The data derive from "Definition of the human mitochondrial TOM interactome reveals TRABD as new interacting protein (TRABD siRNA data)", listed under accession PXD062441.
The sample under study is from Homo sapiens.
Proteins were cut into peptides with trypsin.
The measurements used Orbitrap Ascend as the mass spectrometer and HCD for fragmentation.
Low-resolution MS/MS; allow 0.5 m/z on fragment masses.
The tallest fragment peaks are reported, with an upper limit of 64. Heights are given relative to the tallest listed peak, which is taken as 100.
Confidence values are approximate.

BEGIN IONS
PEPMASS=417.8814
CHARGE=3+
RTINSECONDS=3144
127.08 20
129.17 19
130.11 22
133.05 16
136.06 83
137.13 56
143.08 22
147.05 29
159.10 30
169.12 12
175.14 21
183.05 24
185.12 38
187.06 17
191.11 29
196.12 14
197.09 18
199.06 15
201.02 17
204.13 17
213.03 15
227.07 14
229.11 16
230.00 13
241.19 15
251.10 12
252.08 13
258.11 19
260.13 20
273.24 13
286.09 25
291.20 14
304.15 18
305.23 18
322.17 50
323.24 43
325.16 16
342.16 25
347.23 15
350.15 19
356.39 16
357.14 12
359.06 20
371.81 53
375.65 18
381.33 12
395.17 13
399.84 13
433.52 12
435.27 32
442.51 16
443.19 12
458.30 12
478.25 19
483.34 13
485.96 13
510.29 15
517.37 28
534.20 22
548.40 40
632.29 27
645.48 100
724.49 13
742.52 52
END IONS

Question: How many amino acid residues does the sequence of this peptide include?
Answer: 9 residues.

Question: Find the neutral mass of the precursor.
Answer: A neutral mass of 1250.622 Da follows from (m/z − 1.00728) × 3.

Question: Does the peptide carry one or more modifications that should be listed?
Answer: Yes, it is modified: carbamidomethylation on C3 and a heavy SILAC label on R9.

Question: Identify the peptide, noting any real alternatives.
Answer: YWC[Carbamidomethyl]PPLLHR[Label:13C(6)15N(4)] (99%)

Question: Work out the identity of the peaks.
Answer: 185.12 y1; 322.17 y2; 435.27 y3; 548.40 y4; 645.48 y5; 742.52 y6; 371.81 y6++; 350.15 b2; 510.29 b3; 534.20 b8++; 304.15 b4++ or y2-H2O; 136.06 Y immonium; 159.10 W immonium

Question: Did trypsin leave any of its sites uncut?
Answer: Zero missed sites.